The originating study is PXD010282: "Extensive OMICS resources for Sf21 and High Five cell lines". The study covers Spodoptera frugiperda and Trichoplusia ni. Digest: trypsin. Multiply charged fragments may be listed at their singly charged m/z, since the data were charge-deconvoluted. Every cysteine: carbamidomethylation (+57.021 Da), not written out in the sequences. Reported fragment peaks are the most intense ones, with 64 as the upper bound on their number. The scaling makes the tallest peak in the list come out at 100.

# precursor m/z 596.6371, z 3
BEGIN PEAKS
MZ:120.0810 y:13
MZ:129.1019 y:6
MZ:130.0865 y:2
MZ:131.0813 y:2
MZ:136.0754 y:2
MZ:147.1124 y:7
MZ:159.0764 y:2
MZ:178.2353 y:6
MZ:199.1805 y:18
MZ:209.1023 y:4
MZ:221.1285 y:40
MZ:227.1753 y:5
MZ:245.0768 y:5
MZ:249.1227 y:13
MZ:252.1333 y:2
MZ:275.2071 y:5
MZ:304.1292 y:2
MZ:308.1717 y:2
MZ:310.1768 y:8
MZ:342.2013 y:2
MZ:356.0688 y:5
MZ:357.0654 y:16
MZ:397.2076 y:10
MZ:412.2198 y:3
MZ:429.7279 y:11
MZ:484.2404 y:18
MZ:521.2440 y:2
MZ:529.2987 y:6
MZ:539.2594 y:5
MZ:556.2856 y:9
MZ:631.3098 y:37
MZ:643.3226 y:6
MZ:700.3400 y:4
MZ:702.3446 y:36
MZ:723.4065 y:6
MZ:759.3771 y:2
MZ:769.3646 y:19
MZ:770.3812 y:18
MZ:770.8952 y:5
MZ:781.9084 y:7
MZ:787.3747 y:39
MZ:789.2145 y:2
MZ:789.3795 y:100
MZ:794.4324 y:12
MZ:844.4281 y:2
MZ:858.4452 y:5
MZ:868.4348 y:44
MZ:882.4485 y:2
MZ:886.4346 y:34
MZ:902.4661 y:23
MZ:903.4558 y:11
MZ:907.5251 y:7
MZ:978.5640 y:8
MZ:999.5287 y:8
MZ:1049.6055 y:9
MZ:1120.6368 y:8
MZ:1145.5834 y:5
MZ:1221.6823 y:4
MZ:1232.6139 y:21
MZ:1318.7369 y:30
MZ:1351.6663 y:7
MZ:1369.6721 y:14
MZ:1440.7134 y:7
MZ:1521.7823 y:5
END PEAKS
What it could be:
1. TFVAHSGSVLSAFSSYK (prob. 0.99)
Modifications: none; Elemental formula: C82H122N20O25; Calculated mass: 1786.8890 Da; Share of listed intensity explained: 74%; Bonds covered: 15 of 16; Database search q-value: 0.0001; Measured neutral mass: 1786.889 Da
Peaks accounted for: {"120.0810": "Imm-F", "129.1019": "y1-H2O", "130.0865": "y1-NH3", "131.0813": "internal SA-CO", "136.0754": "Imm-Y", "147.1124": "y1", "159.0764": "internal SA", "209.1023": "internal AH", "221.1285": "a2", "249.1227": "b2", "308.1717": "internal VAH", "310.1768": "y2", "397.2076": "y3", "484.2404": "y4", "556.2856": "b5", "631.3098": "y5", "643.3226": "b6", "700.3400": "b7", "702.3446": "y6", "759.3771": "a8", "769.3646": "b8-H2O", "770.3812": "y15++", "787.3747": "b8", "789.3795": "y7", "858.4452": "a9", "868.4348": "b9-H2O", "886.4346": "b9", "902.4661": "y8", "999.5287": "b10", "1145.5834": "y11", "1232.6139": "y12", "1351.6663": "y13-H2O", "1369.6721": "y13", "1440.7134": "y14", "1521.7823": "y15-H2O"}